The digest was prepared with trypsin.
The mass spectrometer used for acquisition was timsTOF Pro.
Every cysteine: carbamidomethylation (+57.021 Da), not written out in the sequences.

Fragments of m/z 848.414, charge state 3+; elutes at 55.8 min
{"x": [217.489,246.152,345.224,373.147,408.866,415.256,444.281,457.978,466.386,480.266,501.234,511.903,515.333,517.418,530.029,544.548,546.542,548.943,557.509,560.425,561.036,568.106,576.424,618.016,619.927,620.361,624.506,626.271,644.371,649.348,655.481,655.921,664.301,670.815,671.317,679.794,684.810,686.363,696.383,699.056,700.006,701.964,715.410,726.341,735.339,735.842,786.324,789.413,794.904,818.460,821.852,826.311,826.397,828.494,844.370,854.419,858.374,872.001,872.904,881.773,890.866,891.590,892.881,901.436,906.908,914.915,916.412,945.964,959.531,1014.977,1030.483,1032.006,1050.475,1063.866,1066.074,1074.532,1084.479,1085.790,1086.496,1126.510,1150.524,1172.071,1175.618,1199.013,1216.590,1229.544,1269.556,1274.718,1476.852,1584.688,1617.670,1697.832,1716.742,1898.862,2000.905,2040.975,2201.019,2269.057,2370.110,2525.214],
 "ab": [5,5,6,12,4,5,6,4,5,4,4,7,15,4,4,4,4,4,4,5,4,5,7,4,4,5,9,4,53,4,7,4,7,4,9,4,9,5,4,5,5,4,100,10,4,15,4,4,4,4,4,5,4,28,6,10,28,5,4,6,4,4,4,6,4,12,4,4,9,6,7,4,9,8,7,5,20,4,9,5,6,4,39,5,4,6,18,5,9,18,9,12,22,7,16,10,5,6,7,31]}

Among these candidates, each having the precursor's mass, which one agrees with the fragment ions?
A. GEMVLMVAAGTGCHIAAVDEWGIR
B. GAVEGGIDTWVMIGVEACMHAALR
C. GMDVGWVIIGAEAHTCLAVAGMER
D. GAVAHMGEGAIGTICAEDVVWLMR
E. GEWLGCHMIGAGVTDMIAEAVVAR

GEWLGCHMIGAGVTDMIAEAVVAR, candidate E. The counts of b and y ions that match are 1 for A, 1 for B, 0 for C, 0 for D and 18 for E.

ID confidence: 0.99
Identified fragments:
- 246.152: y2
- 345.224: y3
- 515.333: y5
- 644.371: y6
- 715.410: y7
- 828.494: y8
- 959.531: y9
- 480.266: y9^2
- 1175.618: y11
- 373.147: b3
- 1084.479: b9
- 1269.556: b12
- 684.810: b13^2
- 735.339: b14^2
- 1584.688: b15
- 858.374: b16^2
- 914.915: b17^2
- 1050.475: b20^2
- 2040.975: y20-NH3
- 626.271: b12-H2O^2
- 726.341: b14-H2O^2